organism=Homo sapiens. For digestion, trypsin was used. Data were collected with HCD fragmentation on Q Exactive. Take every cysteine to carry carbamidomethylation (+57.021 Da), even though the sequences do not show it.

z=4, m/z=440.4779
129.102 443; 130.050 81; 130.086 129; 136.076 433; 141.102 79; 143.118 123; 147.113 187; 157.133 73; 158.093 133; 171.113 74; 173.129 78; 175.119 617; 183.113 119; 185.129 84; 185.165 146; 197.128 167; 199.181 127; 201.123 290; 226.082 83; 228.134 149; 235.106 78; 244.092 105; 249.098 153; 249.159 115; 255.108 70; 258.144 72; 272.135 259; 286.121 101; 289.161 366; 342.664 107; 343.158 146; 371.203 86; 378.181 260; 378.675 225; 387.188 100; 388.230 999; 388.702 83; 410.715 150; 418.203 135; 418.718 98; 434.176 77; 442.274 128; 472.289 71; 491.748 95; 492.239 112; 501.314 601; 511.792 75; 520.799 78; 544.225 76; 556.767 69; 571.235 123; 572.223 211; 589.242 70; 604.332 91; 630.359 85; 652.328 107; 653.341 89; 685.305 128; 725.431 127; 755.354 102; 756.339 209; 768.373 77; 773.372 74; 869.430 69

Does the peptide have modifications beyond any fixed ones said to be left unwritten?
Nope.

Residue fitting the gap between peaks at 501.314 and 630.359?
Difference 129.045, in line with glutamate (E) (residue mass 129.043).

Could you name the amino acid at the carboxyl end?
R = arginine.

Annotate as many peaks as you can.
[(175.119, "y1 +R"), (289.161, "y2 +N"), (388.230, "y3 +V"), (501.314, "y4 +I"), (630.359, "y5 +E"), (589.242, "b5"), (773.372, "b7 +LA"), (387.188, "b7++"), (158.093, "y1-NH3"), (272.135, "y2-NH3"), (371.203, "y3-NH3"), (249.098, "b2-NH3"), (434.176, "b4-H2O"), (571.235, "b5-H2O"), (572.223, "b5-NH3"), (286.121, "b5-H2O++"), (685.305, "b6-NH3"), (342.664, "b6-H2O++"), (343.158, "b6-NH3++"), (755.354, "b7-H2O"), (756.339, "b7-NH3"), (378.181, "b7-H2O++"), (378.675, "b7-NH3++"), (869.430, "b8-NH3"), (491.748, "b9-H2O++"), (492.239, "b9-NH3++"), (157.133, "internal LA-CO"), (185.129, "internal LA"), (226.082, "internal NE-H2O"), (228.134, "internal LN"), (244.092, "internal NE")]

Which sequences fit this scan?
  QHADHLALNEEIVNR (0.99)

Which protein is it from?
Isoform 2 of Microtubule-actin cross-linking factor 1, isoforms 1/2/3/4/5 (MACF1, Q9UPN3-2), residues 3534 to 3548 (not unique: other genes encoding it, 1).

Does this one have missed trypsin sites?
No missed cleavages.

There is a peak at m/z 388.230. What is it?
m/z 388.230 is due to y3, that is, the last 3 residues (VNR), charge 1+.